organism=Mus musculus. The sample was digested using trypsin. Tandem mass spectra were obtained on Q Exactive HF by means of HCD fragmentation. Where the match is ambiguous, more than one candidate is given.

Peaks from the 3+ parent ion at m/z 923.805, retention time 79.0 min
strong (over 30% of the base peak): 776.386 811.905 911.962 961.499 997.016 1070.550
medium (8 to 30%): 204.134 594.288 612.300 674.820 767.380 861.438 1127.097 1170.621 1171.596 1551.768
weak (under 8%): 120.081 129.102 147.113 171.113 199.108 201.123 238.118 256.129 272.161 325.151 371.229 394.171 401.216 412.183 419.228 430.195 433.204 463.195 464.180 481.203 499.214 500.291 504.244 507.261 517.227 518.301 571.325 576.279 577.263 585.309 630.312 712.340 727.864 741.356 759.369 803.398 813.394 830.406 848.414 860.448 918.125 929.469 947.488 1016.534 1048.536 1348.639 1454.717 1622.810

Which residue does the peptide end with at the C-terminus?
Lysine, symbol K.

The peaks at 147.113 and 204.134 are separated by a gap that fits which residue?
The residue matching the gap of 57.021 is glycine (G), residue mass 57.021.

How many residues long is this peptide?
Residues: 29.

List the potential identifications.
SSGPTSLFAVTVAPPGARQGQQQAGGDGK [0.99]

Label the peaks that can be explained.
776.386 = y16++, 1070.550 = y22++, 911.962 = y19++, 811.905 = y17++, 997.016 = y21++, 961.499 = y20++, 1551.768 = y16, 861.438 = y18++, 1127.097 = y23++, 204.134 = y2, 612.300 = b7-H2O, 1170.621 = y24++, 767.380 = y16-H2O++, 1622.810 = y17, 433.204 = y5, 759.369 = b8-H2O, 171.113 = internal-AV, 504.244 = y6, 630.312 = b7, 412.183 = b5-H2O, 499.214 = b6-H2O, 129.102 = y1-H2O, 727.864 = y15++, 803.398 = y17-NH3++, 947.488 = b10, 918.125 = prec-NH3+++, 1454.717 = y15, 199.108 = internal-PT, 830.406 = b9-H2O, 848.414 = b9, 430.195 = b5, 929.469 = b10-H2O, 517.227 = b6, 419.228 = internal-SLFA, 272.161 = internal-AVT, 1048.536 = b11, 201.123 = internal-SL, 256.129 = internal-GPT, 238.118 = internal-GPT-H2O, 147.113 = y1, 120.081 = immonium F, 371.229 = internal-AVTV

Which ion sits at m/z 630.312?
Ion: b7. m/z: 630.312. Corresponds to the first 7 residues (SSGPTSL), charge 1+.